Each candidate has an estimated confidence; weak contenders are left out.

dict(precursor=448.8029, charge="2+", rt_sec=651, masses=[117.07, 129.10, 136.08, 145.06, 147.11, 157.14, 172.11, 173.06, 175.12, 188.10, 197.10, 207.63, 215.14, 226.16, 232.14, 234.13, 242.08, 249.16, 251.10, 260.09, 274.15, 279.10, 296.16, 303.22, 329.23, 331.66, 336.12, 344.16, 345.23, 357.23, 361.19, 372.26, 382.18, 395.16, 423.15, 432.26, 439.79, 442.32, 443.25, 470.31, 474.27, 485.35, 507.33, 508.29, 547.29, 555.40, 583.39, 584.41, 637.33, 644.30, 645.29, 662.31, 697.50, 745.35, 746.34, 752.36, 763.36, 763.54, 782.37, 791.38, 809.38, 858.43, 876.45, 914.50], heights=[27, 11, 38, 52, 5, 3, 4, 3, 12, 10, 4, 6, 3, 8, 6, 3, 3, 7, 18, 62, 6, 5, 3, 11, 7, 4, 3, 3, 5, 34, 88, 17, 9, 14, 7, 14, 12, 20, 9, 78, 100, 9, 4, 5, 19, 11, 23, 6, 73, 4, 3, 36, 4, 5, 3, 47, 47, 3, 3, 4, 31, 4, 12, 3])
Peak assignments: 147.11 -> y1 +K | 372.26 -> y3 +PK | 485.35 -> y4 +I | 697.50 -> y6 +LV | 129.10 -> y1-H2O | 296.16 -> b3-NH3 | 507.33 -> b5-H2O | 172.11 -> a2 | 439.79 -> p-H2O 2+
ID: QALVIPKK
Match probability: 0.90
Modifications: none | Precursor error: +6.4 ppm | Backbone bonds with an ion: 4 of 7 | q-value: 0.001 | Protein match: Basic amino acid ABC transporter substrate-binding protein (C3Y92_06705, A0A4P6HIG6) | Residues the ladder does not order: Q1-A2, L3-V4, P6-K7
Probably co-isolated: SGDYIGRE, 2+, precursor 448.71. Ions: 145.06 -> b2 | 260.09 -> b3 | 361.19 -> y3 | 423.15 -> b4 | 474.27 -> y4 | 637.33 -> y5 | 752.36 -> y6 | 809.38 -> y7

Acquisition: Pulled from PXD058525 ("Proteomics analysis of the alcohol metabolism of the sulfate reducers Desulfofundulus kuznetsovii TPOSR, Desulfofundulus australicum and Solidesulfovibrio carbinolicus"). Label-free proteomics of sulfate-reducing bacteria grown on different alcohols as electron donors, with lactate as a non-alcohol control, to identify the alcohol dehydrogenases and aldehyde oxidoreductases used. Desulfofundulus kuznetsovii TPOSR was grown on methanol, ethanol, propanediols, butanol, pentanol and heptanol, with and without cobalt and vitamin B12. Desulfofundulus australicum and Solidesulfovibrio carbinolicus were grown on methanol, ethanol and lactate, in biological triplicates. Experimental condition: material: cells; genotype: wild type; treatment: electron donor: ethanol; dose: 20 mM; medium: sulfate basal medium with cobalt and vitamin B12; time: mid-exponential phase. Proteins were digested with trypsin. These are HCD spectra acquired on Orbitrap Exploris 480.